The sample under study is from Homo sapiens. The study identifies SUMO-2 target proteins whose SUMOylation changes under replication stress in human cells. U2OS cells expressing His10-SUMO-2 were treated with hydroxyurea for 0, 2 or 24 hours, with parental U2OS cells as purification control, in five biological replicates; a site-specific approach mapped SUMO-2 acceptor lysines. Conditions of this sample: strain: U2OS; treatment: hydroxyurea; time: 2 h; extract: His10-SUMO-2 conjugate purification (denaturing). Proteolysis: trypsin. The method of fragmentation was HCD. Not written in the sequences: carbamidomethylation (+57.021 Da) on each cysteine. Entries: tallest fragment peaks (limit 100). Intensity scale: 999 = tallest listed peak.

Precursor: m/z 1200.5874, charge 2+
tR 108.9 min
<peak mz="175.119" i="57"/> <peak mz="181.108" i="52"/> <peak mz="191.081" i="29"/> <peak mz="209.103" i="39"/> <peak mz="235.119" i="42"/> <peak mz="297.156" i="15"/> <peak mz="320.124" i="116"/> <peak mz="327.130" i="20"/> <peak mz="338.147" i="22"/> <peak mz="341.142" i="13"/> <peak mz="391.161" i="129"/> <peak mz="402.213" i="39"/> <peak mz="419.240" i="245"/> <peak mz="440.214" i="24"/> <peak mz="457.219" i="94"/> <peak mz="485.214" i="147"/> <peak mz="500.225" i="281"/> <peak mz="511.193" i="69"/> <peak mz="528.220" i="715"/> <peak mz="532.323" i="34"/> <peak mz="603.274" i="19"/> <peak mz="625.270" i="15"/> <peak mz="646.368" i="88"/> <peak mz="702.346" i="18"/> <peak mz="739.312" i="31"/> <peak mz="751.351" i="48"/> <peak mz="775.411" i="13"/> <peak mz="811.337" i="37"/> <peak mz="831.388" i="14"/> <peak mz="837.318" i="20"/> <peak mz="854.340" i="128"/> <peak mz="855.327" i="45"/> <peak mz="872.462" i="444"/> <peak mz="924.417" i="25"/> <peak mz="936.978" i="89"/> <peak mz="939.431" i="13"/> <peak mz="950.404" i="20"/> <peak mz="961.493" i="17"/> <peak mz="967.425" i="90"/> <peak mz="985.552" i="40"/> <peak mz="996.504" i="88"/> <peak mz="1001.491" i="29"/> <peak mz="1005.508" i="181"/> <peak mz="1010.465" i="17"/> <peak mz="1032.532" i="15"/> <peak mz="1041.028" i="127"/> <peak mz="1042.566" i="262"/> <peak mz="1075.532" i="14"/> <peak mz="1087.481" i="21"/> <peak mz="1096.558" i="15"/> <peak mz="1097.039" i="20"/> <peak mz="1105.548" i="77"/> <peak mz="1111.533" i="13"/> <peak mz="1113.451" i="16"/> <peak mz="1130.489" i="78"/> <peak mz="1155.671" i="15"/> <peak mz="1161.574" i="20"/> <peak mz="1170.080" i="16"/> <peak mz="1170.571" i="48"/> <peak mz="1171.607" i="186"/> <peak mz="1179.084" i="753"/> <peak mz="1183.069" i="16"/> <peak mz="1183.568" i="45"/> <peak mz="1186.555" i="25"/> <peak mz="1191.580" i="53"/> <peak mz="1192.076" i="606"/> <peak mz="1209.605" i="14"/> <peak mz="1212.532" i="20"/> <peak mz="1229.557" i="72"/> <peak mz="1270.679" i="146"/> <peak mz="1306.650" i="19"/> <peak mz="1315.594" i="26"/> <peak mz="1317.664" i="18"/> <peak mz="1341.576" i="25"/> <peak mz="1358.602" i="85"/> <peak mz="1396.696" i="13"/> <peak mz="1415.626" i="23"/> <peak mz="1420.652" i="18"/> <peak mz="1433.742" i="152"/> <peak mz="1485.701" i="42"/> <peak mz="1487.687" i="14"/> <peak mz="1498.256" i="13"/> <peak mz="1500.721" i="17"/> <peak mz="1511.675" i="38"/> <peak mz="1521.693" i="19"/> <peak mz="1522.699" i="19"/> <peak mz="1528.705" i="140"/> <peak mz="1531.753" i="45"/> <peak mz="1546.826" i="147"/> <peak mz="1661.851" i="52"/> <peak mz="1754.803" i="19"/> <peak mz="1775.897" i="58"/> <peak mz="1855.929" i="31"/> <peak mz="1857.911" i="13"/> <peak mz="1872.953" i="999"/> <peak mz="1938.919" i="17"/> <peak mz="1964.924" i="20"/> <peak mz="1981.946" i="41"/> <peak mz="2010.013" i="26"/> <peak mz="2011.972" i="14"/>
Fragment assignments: 175.119 -> y1 +R, 419.240 -> y3 +PF, 532.323 -> y4 +I, 646.368 -> y5 +N, 775.411 -> y6 +E, 872.462 -> y7 +P, 985.552 -> y8 +L, 1042.566 -> y9 +G, 1171.607 -> y10 +E, 1270.679 -> y11 +V, 1433.742 -> y12 +Y, 1546.826 -> y13 +L, 1661.851 -> y14 +D, 1775.897 -> y15 +N, 1872.953 -> y16 +P, 936.978 -> y16++, 2010.013 -> y17 +H, 1005.508 -> y17++, 1041.028 -> y18++ +A, 1105.548 -> y19++ +E, 191.081 -> b1 +[Carbamyl]-F, 320.124 -> b2 +E, 391.161 -> b3 +A, 528.220 -> b4 +H, 625.270 -> b5 +P, 739.312 -> b6 +N, 854.340 -> b7 +D, 967.425 -> b8 +L, 1130.489 -> b9 +Y, 1229.557 -> b10 +V, 1358.602 -> b11 +E, 1415.626 -> b12 +G, 1528.705 -> b13 +L, 1754.803 -> b15 +PE, 402.213 -> y3-NH3, 1855.929 -> y16-NH3, 996.504 -> y17-H2O++, 1097.039 -> y19-NH3++, 837.318 -> b7-NH3, 950.404 -> b8-NH3, 1212.532 -> b10-NH3, 1341.576 -> b11-NH3, 1511.675 -> b13-NH3, 500.225 -> a4, 939.431 -> a8, 1191.580 -> p-H2O++, 1192.076 -> p-NH3++, 181.108 -> internal AH-CO, 209.103 -> internal AH, 235.119 -> internal HP, 327.130 -> internal PND, 338.147 -> internal EAH, 341.142 -> internal PEN, 440.214 -> internal PNDL, 603.274 -> internal PNDLY, 702.346 -> internal PNDLYV
Candidate peptides:
#1 [Carbamyl]-FEAHPNDLYVEGLPENIPFR (confident)
PTMs: carbamylation on the N-terminus | Molecular formula: C110H158N28O33 | Precursor error: +2.3 ppm | Intensity explained: 77% | Bond coverage: 18 of 19 | From protein: General transcription factor II-I (GTF2I, P78347) | Protein's organism: Homo sapiens | Neutral mass: 2399.160 Da